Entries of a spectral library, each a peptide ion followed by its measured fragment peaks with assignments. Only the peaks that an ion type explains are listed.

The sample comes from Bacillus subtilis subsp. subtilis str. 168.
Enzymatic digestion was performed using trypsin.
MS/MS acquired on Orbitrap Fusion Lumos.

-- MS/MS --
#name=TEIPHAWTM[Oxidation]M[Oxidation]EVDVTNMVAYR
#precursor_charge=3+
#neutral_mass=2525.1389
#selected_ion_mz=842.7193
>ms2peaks
(175.119 | 0.185) "y(1)+"
(203.102 | 0.154) "a(2)+"
(231.097 | 0.532) "b(2)+"
(338.182 | 0.367) "y(2)+"
(344.181 | 0.302) "b(3)+"
(409.219 | 0.325) "y(3)+"
(508.288 | 0.331) "y(4)+"
(639.328 | 0.141) "y(5)+"
(649.332 | 0.222) "b(6)+"
(680.290 | 0.267) "b(11)++"
(729.824 | 0.212) "b(12)++"
(730.325 | 0.313) "b(12)++ M+1"
(753.372 | 0.216) "y(6)+"
(787.338 | 0.177) "b(13)++"
(827.864 | 0.164) "b(14)-H2O++"
(837.050 | 0.210) "parent-NH3+++"
(854.418 | 1.000) "y(7)+"
(953.483 | 0.190) "y(8)+"
(954.492 | 0.212) "y(8)+ M+1"
(1050.464 | 0.164) "b(18)-H2O++"
(1068.514 | 0.976) "y(9)+"
(1083.490 | 0.180) "b(9)+"
Confidence: 0.98